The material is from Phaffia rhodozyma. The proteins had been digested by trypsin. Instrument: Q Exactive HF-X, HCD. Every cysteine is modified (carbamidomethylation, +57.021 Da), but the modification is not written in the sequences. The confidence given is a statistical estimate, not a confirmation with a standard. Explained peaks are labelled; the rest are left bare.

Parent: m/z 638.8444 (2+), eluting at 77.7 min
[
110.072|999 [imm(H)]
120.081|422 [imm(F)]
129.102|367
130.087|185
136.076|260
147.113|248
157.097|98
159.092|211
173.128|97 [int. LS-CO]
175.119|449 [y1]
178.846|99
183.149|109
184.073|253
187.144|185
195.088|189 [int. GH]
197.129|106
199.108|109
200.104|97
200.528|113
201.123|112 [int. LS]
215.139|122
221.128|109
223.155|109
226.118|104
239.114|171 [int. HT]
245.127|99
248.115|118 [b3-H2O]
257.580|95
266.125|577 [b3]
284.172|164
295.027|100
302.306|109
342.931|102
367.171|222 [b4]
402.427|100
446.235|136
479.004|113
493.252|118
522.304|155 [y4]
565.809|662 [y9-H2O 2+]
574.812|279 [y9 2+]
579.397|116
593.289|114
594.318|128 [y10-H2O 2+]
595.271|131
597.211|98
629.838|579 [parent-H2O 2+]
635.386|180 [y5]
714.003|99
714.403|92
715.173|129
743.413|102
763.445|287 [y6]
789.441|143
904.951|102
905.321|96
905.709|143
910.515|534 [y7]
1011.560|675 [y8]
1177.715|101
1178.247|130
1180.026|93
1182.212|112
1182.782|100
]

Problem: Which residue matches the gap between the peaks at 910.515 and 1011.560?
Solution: Here the gap is 101.045, a match for threonine (T) with its residue mass of 101.048.

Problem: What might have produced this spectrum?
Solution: AGHTFQLSFIR
Confidence: 0.99
Close rivals: n/a

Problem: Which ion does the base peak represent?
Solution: m/z 110.072 represents imm(H), namely the immonium ion of histidine.

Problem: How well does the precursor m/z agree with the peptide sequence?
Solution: The deviation from the calculated m/z of 638.8435 is +1.4 ppm.

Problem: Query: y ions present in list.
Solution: y1, y4, y5, y6, y7, y8 and y9.